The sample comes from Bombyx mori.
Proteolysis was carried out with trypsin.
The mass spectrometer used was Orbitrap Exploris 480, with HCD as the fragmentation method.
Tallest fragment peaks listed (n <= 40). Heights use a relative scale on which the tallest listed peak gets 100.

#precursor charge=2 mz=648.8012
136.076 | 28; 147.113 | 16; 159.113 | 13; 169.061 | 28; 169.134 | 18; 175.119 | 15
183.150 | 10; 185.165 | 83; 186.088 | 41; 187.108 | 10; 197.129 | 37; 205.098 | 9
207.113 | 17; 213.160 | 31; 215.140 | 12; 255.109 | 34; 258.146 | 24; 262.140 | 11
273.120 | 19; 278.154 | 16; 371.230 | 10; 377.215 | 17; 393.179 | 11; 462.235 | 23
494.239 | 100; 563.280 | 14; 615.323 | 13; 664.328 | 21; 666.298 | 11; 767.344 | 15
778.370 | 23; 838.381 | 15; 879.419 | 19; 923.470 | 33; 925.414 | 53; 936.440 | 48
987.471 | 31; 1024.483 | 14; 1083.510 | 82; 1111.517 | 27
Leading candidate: GQSVSATC[Carbamidomethyl]LMDK, secure, 99%
PTMs: carbamidomethylation on C8; Theoretical neutral mass: 1295.5850 Da; Backbone bonds with an ion: 9 of 11; Protein match: Uncharacterized protein (A0A8R1WMT9); Position in protein: 456-467; Protein's organism: Bombyx mori; Neutral mass: 1295.588 Da; Residues the ladder does not order: G1-Q2, C8-L9
Matched peaks: y1 147.113, b2-NH3 169.061, b2 186.088, b3-H2O 255.109, internal VSA 258.146, y2 262.140, b3 273.120, y3 393.179, y5 666.298, y6 767.344, y7 838.381, y8 925.414, y9 1024.483, y10 1111.517